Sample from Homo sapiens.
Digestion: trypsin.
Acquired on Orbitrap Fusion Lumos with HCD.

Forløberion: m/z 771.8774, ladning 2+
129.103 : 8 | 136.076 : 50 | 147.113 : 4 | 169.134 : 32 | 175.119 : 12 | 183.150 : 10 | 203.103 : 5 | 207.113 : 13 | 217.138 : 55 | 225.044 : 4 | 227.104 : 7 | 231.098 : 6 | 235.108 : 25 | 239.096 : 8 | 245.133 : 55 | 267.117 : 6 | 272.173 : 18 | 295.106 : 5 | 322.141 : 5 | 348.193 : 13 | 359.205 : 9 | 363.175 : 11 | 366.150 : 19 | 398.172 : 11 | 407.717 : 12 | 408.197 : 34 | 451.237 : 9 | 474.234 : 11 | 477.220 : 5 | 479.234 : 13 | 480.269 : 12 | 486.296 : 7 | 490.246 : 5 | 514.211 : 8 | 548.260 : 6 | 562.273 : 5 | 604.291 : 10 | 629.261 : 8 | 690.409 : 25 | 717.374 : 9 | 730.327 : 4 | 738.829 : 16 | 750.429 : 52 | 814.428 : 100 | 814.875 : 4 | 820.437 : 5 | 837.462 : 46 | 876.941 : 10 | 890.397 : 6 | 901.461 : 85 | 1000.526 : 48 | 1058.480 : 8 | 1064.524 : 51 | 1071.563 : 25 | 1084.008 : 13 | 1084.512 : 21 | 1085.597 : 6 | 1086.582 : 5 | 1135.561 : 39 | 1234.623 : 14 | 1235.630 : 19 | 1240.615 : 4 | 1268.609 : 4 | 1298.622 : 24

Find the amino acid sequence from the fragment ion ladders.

Precursor neutral mass is 1541.740 Da (m/z 771.8774, charge state 2+).

From the C-terminus, the y series, with water plus one proton (19.018) as its origin:
y1 175.119: +156.101 = R
y2 272.173: +97.054 = P
y4 490.246: +218.073 = a mass that would fit A + M(+15.99), or M + S
y5 604.291: +114.045 = N
y6 717.374: +113.083 = L/I
y7 814.428: +97.054 = P
y8 901.461: +87.033 = S
y9 1064.524: +163.063 = Y
y10 1135.561: +71.037 = A
y11 1298.622: +163.061 = Y
The gap from the last y ion to the whole peptide (MH+) is 244.13, which corresponds to a mass that would fit F + P, or L/I + M

The b series goes from the N-terminus, and its starting value is a proton (1.007):
b2 245.133: +244.126 = a mass that would fit F + P, or L/I + M
b3 408.197: +163.064 = Y
b4 479.234: +71.037 = A

Partial sequence: <244.126>YAYSPLN<218.073>PR. L stands for leucine or isoleucine, which have the same mass.

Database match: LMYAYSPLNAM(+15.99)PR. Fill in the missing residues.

- LM: calculated 244.125, observed 244.126
- AM(+15.99): calculated 218.073, observed 218.073
Its calculated mass is 1541.737 Da, and the precursor gives 1541.740.

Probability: 0.99
What each peak is: 136.076 is immonium Y, 175.119 is y1, 207.113 is internal YA-CO, 217.138 is a2, 235.108 is internal YA, 245.133 is b2, 272.173 is y2, 322.141 is internal AYS, 366.150 is internal MYA, 398.172 is internal YAY, 407.717 is y7²⁺, 408.197 is b3, 451.237 is y8²⁺, 479.234 is b4, 490.246 is y4, 604.291 is y5, 717.374 is y6, 750.429 is y7-CH4SO, 814.428 is y7, 837.462 is y8-CH4SO, 901.461 is y8, 1000.526 is y9-CH4SO, 1064.524 is y9, 1071.563 is y10-CH4SO, 1135.561 is y10, 1234.623 is y11-CH4SO, 1235.630 is y11-CH4SO isotope, 1298.622 is y11